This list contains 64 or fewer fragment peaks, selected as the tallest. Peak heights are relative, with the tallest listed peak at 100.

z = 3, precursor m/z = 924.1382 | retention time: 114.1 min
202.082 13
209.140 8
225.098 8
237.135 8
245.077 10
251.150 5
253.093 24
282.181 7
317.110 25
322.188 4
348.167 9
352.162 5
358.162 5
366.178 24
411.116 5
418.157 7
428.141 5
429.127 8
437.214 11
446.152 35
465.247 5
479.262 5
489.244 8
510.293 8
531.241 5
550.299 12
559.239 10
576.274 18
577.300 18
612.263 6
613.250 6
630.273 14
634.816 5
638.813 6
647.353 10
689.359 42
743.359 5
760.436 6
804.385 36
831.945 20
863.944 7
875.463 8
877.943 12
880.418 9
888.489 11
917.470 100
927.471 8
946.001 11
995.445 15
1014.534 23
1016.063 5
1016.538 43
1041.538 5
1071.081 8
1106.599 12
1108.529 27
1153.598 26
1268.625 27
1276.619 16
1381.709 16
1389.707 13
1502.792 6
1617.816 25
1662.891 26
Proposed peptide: SNDEIALHDLPAIIDHVLDISGQER, probability 99%
Modifications: none
Formula: C119H192N34O42
Calculated monoisotopic mass: 2769.3933 Da
Matched intensity: 94%
Taxon: Bombyx mori
Precursor neutral mass: 2769.393 Da
Cleavage: one end was not made by the enzyme
Order not fixed by the main ion series: S1-N2, P11-A12, G22-R25
Fragment assignments: 202.08: b2, 209.14: internal HV-CO, 225.10: internal HD-CO, 237.14: internal HV, 245.08: internal DE, 251.15: internal LH, 253.09: internal HD, 282.18: internal LPA, 317.11: b3, 322.19: internal ALH, 352.16: internal DHV, 358.16: internal DEI, 366.18: internal LHD, 418.16: a4, 428.14: b4-H2O, 429.13: b4-NH3, 437.21: internal ALHD, 446.15: b4, 465.25: internal IDHV, 479.26: internal LHDL, 489.24: y4, 510.29: internal PAIID, 531.24: a5, 559.24: b5, 576.27: y5, 577.30: y10(2+), 612.26: b6-H2O, 613.25: b6-NH3, 630.27: b6, 634.82: y11(2+), 638.81: b12(2+), 647.35: internal PAIIDH, 689.36: y6, 743.36: b7, 804.39: y7, 831.95: y15(2+), 877.94: b16(2+), 880.42: b8, 888.49: y16(2+), 917.47: y8, 927.47: b17(2+), 946.00: y17(2+), 995.45: b9, 1014.53: y18(2+), 1016.54: y9, 1041.54: b19(2+), 1071.08: y19(2+), 1106.60: y20(2+), 1108.53: b10, 1153.60: y10, 1268.63: y11, 1276.62: b12, 1381.71: y12, 1389.71: b13, 1502.79: b14, 1617.82: b15, 1662.89: y15

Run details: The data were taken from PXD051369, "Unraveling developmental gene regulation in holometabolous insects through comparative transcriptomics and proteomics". Sample source (organism): Bombyx mori. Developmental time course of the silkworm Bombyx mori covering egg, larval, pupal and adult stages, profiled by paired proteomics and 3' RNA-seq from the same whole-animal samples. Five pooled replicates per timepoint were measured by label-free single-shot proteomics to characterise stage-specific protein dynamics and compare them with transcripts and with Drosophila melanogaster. Digestion was done with trypsin. Spectra were recorded on Orbitrap Exploris 480 using HCD fragmentation.